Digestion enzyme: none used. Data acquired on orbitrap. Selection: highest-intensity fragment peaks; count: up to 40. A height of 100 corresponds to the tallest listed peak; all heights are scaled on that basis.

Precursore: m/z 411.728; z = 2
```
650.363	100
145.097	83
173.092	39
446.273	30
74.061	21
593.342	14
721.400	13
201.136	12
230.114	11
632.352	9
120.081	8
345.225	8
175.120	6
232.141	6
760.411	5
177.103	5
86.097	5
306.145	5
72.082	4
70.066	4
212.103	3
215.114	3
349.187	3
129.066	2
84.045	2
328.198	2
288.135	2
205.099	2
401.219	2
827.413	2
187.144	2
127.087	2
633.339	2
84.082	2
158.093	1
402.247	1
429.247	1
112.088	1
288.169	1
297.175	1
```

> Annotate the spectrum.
{"175.12": "y1 +R", "232.14": "y2 +G", "345.23": "y3 +I", "446.27": "y4 +T", "593.34": "y5 +F", "297.18": "y5(2+)", "650.36": "y6 +G", "721.40": "y7 +A", "173.09": "b2 +TA", "230.11": "b3 +G", "158.09": "y1-17", "215.11": "y2-17", "328.20": "y3-17", "429.25": "y4-17", "288.17": "y5-18(2+)", "632.35": "y6-18", "633.34": "y6-17", "212.10": "b3-18", "74.06": "a1", "145.10": "a2", "129.07": "internal-AG", "177.10": "internal-GF-28", "205.10": "internal-GF", "288.14": "internal-GFT-18", "306.15": "internal-GFT", "86.10": "imm. L/I", "112.09": "imm. R-17", "120.08": "imm. F"}

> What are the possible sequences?
TAGFTIGR
Confidence: very high, 99%